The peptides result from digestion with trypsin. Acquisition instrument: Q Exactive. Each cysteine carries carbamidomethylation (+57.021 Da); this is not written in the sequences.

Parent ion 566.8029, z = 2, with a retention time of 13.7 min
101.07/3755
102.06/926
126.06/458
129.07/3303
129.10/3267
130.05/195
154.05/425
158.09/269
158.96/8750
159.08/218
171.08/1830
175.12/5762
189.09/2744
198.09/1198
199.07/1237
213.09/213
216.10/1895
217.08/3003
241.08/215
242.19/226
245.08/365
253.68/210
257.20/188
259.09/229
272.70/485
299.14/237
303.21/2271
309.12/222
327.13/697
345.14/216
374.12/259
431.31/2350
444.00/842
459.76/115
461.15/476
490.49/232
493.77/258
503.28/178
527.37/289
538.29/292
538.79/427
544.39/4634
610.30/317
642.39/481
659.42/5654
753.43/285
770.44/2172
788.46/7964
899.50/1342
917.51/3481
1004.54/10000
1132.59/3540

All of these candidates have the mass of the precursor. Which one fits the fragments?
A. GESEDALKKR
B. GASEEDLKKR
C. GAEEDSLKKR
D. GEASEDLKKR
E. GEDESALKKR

B
Matched b and y ion counts: 5 for A, 12 for B, 7 for C, 8 for D and 5 for E.

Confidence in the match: 0.99
Fragment assignments:
E immonium 102.06
b2 129.07
y1-NH3 158.09
int AS 159.08
y1 175.12
int SE-CO 189.09
b3-H2O 198.09
int SE-H2O 199.07
b3 216.10
int SE 217.08
int EE-H2O 241.08
int LK 242.19
int ED 245.08
int KK 257.20
int EE 259.09
y2 303.21
b4-H2O 327.13
b4 345.14
int EED 374.12
y3 431.31
int SEED 461.15
y8-H2O^2+ 493.77
y4-NH3 527.37
y9^2+ 538.29
y4 544.39
y5-NH3 642.39
y5 659.42
y6 788.46
y7-H2O 899.50
y7 917.51
y8 1004.54
precursor 1132.59